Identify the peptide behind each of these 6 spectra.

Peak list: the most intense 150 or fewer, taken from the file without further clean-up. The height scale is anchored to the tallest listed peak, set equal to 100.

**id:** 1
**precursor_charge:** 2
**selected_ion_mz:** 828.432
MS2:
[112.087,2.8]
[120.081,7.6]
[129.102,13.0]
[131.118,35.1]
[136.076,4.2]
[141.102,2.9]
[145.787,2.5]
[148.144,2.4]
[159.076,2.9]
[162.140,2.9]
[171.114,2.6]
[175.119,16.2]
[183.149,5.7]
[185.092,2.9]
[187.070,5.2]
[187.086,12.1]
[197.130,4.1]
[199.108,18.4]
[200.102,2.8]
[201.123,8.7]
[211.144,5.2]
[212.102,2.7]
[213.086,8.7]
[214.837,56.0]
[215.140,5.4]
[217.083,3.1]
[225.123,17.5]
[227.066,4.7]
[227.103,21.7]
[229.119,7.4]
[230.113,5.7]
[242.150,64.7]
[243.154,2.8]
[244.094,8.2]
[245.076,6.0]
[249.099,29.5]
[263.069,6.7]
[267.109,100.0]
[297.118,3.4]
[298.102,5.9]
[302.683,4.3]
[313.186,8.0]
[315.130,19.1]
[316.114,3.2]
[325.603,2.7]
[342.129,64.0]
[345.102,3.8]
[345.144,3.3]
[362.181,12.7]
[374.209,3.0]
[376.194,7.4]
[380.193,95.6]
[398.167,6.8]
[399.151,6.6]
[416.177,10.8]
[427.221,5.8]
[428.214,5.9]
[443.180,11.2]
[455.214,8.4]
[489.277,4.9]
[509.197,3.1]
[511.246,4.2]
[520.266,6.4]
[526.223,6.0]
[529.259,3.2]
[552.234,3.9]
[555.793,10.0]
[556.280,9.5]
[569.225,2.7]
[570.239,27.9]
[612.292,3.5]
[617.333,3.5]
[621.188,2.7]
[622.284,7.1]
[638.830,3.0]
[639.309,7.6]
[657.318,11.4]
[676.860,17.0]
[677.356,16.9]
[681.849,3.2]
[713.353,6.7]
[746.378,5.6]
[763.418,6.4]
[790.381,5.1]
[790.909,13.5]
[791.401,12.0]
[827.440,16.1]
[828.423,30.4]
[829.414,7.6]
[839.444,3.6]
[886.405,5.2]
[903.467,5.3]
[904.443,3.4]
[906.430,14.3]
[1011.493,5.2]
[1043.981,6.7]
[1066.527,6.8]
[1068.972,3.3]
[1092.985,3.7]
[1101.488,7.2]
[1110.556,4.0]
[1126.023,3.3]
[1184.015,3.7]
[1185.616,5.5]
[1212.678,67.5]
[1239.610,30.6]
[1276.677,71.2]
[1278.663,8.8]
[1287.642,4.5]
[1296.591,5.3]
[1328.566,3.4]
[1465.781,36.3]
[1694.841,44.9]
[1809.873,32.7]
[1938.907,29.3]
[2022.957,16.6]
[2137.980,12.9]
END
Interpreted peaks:
112.09  R-NH3 immonium
136.08  Y immonium
175.12  y1
249.10  b2-H2O
267.11  b2
362.18  b3-H2O
374.21  internal PIY
380.19  b3
638.83  y11 2+
790.38  y7
903.47  y8
1066.53  y9
1212.68  y11-CH4SO
1276.68  y11
Leading candidate: EHIPIYITNPM[Oxidation]VGR (prob. 90%)
Observed mass: 1654.849 Da

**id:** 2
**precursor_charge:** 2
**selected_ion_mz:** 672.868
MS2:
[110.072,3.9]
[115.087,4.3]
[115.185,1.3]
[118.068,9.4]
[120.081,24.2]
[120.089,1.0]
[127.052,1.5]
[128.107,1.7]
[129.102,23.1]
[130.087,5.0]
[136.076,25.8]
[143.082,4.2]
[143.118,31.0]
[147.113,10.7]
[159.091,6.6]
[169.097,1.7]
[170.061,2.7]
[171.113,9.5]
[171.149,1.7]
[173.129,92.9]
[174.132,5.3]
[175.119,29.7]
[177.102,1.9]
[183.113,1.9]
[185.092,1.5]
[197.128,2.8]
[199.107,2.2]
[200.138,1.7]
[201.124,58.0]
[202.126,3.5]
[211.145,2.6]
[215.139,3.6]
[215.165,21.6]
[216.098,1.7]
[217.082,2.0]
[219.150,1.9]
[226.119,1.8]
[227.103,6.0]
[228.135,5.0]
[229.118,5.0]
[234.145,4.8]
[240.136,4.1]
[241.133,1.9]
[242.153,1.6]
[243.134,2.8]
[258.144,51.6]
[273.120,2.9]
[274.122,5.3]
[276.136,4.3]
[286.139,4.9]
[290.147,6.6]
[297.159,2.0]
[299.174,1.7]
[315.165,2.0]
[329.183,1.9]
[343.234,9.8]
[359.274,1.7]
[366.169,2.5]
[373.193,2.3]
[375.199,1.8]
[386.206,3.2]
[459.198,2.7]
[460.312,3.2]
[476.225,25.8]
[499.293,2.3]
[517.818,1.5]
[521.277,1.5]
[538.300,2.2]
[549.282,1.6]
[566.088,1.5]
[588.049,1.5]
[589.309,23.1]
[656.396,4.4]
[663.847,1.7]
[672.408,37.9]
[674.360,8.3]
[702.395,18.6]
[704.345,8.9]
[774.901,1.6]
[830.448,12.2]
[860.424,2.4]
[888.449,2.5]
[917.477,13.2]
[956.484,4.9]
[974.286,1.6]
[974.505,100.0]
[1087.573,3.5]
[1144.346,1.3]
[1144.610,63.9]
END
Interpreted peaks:
143.12  internal IG-CO
159.09  W immonium
171.11  internal IG
173.13  a2
174.13  a2 13C
175.12  y1
183.11  b2-H2O
201.12  b2
202.13  b2 13C
216.10  internal SQ
228.14  internal GIG
240.14  b3-H2O
258.14  b3
273.12  y2-NH3
290.15  y2
315.17  internal GIGS
329.18  internal SQL
386.21  internal IGSQ
459.20  y3-NH3
476.23  y3
589.31  y4
702.40  y5
830.45  y6
917.48  y7
974.51  y8
1144.61  y10
Leading candidate: SIGIGSQLIWDR (prob. 99%)
Protein match: Citrate synthase (LOC100821411, I1HYA2)
Organism: Brachypodium distachyon
Observed mass: 1343.721 Da

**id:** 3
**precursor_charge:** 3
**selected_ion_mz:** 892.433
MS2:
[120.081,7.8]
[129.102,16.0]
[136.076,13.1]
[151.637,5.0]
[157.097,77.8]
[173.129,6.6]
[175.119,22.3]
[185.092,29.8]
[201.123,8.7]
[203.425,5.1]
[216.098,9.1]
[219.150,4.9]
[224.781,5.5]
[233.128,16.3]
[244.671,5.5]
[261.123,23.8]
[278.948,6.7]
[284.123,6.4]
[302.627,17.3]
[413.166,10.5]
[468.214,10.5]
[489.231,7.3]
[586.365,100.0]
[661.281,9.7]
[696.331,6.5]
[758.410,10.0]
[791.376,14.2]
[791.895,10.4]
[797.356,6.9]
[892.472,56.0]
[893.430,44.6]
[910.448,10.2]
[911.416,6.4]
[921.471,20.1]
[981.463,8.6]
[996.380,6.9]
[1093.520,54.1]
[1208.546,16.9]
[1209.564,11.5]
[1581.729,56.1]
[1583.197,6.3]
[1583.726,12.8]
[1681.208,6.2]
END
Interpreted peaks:
136.08  Y immonium
157.10  a2
175.12  y1
185.09  b2
233.13  internal PY-CO
261.12  internal PY
284.12  internal PDA
413.17  internal PDAE
468.21  b5
489.23  internal PYID
586.37  y5
661.28  internal PYIDGD
758.41  y7
791.38  y14 2+
921.47  y8
981.46  b10
1093.52  y10
1208.55  y11
1581.73  y14
Leading candidate: SPPDAEVVDALPYIDGDYGDPSVKR (prob. 90%)
Protein match: Pre-mRNA-splicing factor SPF27 (LOC100836755, I1HE83)
Organism: Brachypodium distachyon
Observed mass: 2674.277 Da

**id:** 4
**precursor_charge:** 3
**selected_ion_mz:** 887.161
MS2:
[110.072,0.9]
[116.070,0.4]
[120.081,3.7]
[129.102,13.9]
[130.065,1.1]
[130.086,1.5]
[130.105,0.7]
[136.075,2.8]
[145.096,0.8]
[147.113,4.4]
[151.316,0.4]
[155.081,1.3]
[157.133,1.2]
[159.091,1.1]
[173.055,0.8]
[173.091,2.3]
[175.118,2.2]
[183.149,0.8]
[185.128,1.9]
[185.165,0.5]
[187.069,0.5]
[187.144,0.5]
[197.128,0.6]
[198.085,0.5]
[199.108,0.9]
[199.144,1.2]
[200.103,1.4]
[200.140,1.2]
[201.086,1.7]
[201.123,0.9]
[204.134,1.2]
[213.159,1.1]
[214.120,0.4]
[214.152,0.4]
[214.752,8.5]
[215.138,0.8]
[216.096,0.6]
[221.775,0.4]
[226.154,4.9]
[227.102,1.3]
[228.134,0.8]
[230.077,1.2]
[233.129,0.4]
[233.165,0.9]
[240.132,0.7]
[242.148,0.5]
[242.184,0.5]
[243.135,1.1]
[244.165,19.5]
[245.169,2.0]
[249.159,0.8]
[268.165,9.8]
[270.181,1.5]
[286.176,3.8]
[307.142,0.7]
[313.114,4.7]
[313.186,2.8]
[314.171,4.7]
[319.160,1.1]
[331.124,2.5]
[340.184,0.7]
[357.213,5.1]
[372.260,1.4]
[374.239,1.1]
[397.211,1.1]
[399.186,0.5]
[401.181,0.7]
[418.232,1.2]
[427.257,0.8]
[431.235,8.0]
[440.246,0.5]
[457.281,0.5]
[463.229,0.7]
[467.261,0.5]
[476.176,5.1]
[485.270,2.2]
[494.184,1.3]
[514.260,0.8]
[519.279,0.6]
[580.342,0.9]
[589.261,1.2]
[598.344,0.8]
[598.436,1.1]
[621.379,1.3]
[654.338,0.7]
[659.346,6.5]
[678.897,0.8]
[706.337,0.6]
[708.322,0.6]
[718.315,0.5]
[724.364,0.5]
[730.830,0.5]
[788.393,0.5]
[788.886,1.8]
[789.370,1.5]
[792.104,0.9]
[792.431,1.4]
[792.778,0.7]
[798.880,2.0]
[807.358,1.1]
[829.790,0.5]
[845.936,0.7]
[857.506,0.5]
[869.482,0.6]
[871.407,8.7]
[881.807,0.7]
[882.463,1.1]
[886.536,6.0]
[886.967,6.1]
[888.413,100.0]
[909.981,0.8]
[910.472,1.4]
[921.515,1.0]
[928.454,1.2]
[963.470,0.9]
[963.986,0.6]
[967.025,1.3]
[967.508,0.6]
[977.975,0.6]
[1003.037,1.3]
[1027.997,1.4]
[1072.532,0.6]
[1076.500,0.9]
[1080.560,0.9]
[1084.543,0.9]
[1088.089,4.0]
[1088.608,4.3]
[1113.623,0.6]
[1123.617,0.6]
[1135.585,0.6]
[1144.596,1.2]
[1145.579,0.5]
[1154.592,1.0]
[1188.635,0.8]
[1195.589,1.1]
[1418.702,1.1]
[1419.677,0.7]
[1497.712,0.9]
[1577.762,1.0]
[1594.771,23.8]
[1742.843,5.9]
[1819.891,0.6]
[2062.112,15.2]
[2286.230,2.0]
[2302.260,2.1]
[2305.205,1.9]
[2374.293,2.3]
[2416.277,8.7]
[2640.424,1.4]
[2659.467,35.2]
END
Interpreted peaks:
129.10  y1-H2O
130.09  y1-NH3
130.11  y1-H2O 13C
136.08  Y immonium
145.10  a2
147.11  y1
155.08  b2-H2O
173.09  b2
226.15  y2-H2O
244.17  y2
245.17  y2 13C
268.17  b3-H2O
286.18  b3
313.19  internal LAQ
357.21  b4
372.26  y3
467.26  b5-H2O
485.27  b5
580.34  b6-H2O
598.34  b6
598.44  y5
621.38  y11 2+
678.90  y12 2+
792.10  y21 3+
921.52  y16 2+
1003.04  y17 2+
1088.09  y19 2+
1135.59  b21-H2O 2+
1144.60  b21 2+
1418.70  b13
2062.11  y18
2286.23  y20-NH3
2374.29  y21
2416.28  b22
2659.47  precursor
Leading candidate: ATLAQLGYEKLDDITGRTDLLKPK (prob. 99%)
Protein match: glutamate synthase (ferredoxin) (LOC100827937, I1GRK9)
Organism: Brachypodium distachyon
Observed mass: 2658.461 Da

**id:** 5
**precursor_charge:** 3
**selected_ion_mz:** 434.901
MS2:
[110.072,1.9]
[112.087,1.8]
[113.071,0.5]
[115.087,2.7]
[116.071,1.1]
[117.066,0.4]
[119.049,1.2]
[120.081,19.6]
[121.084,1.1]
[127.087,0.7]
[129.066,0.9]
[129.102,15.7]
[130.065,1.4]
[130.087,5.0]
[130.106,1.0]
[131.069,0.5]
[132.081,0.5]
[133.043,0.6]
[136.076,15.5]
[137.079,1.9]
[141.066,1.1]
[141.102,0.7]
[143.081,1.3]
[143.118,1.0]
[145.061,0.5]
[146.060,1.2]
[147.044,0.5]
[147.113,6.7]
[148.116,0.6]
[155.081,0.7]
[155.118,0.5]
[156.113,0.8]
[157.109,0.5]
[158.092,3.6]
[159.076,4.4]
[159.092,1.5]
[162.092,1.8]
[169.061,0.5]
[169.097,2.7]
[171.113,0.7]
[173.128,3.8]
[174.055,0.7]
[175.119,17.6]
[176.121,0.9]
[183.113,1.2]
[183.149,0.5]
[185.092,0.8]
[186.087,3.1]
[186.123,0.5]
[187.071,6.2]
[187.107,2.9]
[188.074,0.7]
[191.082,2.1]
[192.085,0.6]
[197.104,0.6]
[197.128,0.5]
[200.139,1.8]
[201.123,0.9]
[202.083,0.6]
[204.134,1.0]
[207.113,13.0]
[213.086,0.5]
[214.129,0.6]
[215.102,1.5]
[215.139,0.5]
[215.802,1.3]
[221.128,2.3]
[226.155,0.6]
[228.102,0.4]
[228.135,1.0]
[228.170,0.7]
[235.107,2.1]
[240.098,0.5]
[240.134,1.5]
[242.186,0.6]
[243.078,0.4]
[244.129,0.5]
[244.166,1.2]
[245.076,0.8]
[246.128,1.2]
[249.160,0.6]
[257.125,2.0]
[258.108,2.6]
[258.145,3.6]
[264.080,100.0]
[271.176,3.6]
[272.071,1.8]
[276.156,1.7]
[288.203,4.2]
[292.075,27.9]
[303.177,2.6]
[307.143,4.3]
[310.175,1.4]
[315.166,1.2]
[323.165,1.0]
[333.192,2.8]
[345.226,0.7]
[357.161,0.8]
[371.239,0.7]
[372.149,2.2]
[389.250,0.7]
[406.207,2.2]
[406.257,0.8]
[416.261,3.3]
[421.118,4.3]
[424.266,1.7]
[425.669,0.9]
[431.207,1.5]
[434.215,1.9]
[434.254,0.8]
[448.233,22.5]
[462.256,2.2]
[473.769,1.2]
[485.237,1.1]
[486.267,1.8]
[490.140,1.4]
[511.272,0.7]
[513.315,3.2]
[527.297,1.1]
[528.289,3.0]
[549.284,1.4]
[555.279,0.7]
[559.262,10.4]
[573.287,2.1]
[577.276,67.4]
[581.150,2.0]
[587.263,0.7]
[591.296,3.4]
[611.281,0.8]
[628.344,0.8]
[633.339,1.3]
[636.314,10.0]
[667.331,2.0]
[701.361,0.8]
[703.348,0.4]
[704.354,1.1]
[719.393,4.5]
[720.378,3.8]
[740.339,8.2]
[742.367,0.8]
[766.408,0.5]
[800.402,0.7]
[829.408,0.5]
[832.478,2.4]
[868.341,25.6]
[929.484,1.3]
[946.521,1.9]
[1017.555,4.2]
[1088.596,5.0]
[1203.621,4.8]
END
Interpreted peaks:
129.10  y1-H2O
130.09  y1-NH3
130.11  y1-H2O 13C
147.11  y1
148.12  y1 13C
187.11  a2
215.10  b2
258.15  a3
276.16  y2
462.26  y4
473.77  y8 2+
573.29  y5-H2O
591.30  y5
719.39  y6
832.48  y7
946.52  y8
1017.56  y9
1088.60  y10
1203.62  y11
Leading candidate: VDAANIKESVEK (prob. 90%)
Observed mass: 1301.681 Da

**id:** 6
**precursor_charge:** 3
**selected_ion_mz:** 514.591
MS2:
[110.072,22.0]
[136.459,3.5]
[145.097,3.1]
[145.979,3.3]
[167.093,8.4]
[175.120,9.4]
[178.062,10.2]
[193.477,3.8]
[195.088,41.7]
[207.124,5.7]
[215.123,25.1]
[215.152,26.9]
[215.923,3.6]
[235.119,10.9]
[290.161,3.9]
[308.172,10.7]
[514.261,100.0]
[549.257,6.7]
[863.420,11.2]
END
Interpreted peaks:
110.07  H immonium
167.09  a2
175.12  y1
195.09  b2
207.12  internal PH-CO
235.12  internal PH
290.16  b3-H2O
308.17  b3
549.26  y5
863.42  y9
Leading candidate: GHLPHHGSVAGETSR (prob. 90%)
Protein match: CBS domain-containing protein (LOC100829015, I1I2S1)
Organism: Brachypodium distachyon
Observed mass: 1540.751 Da

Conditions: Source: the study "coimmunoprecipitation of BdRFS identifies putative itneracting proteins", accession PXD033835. The origin of the sample is Brachypodium distachyon. Digested with trypsin. What were the spectra measured on? Q Exactive HF. Fragments with a clear isotope pattern were recalculated as singly charged ions.